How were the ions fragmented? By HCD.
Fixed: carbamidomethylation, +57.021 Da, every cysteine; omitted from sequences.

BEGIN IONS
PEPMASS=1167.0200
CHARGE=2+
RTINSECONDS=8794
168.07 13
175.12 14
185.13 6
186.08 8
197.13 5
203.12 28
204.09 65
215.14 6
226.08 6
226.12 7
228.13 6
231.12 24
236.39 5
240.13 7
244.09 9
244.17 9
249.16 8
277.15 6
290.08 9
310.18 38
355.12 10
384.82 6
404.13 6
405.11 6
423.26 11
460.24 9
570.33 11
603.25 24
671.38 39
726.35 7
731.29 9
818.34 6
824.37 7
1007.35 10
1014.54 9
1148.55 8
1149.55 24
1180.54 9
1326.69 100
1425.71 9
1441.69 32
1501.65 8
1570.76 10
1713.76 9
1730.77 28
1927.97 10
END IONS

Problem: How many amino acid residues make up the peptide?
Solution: 19 amino acid residues.

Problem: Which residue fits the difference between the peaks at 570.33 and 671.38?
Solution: Delta = 101.05; match: threonine (T) (residue mass 101.05).

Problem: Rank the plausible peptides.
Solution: MVENECEDPSQETITFLYK, probability 0.99

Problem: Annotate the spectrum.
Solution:
- internal TI-H2O, 197.13
- a2, 203.12
- internal TI, 215.14
- internal EN-H2O, 226.08
- b2, 231.12
- internal EN, 244.09
- internal LY-CO, 249.16
- internal LY, 277.15
- internal EC, 290.08
- y2, 310.18
- internal NEC, 404.13
- internal CED, 405.11
- y3, 423.26
- y4, 570.33
- b5, 603.25
- y5, 671.38
- b8, 1007.35
- y11, 1326.69
- y13, 1570.76
- y14-NH3, 1713.76

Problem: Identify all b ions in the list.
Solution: b2, b5 and b8.

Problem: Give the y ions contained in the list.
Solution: y2, y3, y4, y5, y11 and y13.

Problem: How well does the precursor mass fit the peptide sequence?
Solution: Error in ppm: +0.7 (calculated m/z 1167.0192).